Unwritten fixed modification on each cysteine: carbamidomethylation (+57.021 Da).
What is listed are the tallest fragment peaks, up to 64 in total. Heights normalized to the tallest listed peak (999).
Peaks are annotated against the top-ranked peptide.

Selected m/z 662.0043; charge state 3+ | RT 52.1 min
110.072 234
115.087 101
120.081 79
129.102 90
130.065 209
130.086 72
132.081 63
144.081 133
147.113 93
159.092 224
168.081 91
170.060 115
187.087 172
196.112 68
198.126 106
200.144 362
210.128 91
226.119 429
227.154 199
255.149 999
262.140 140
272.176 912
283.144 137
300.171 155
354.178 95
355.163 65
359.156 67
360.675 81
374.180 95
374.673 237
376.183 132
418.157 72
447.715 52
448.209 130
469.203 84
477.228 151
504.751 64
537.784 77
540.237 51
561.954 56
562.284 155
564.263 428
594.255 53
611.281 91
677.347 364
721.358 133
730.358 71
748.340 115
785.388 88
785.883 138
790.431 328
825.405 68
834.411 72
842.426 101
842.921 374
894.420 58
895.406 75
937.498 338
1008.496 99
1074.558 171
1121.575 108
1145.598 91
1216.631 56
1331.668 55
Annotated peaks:
147.11  y1 +K
262.14  y2 +D
376.18  y3 +N
477.23  y4 +T
564.26  y5 +S
677.35  y6 +L
790.43  y7 +L
937.50  y8 +F
1074.56  y9 +H
537.78  y9^2
1145.60  y10 +A
1216.63  y11 +A
1331.67  y12 +N(deam)
730.36  y13^2 +Q
842.92  y15^2 +PQ
562.28  y15^3
300.17  b2 +WL
129.10  y1-H2O
130.09  y1-NH3
359.16  y3-NH3
721.36  y13-H2O^2
785.39  y14-H2O^2
785.88  y14-NH3^2
834.41  y15-NH3^2
272.18  a2
198.13  int(PQ-CO)
226.12  int(PQ)
354.18  int(PQQ)
418.16  int(STND)
469.20  int(PQQN(deam))
611.28  int(PQQN(deam)AA)
110.07  immonium H
120.08  immonium F
159.09  immonium W
Best candidate: WLPQQN(deam)AAHFLLSTNDK (fairly high, 85%); or WLPQQ(deam)NAAHFLLSTNDK (very low, 10%)
Same sequence; the site is what is uncertain.
Molecular formula: C90H134N24O27
Calculated monoisotopic mass: 1982.9850 Da
Precursor error: +3.0 ppm
Protein match: Serine/threonine-protein phosphatase 2A 55 kDa regulatory subunit B delta isoform (PPP2R2D, Q66LE6)
Position in protein: 107-123
Protein's organism: Homo sapiens
Precursor neutral mass: 1982.991 Da

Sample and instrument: The biological source of the sample is Homo sapiens. Proteolysis was carried out with trypsin. Spectra were acquired by HCD fragmentation.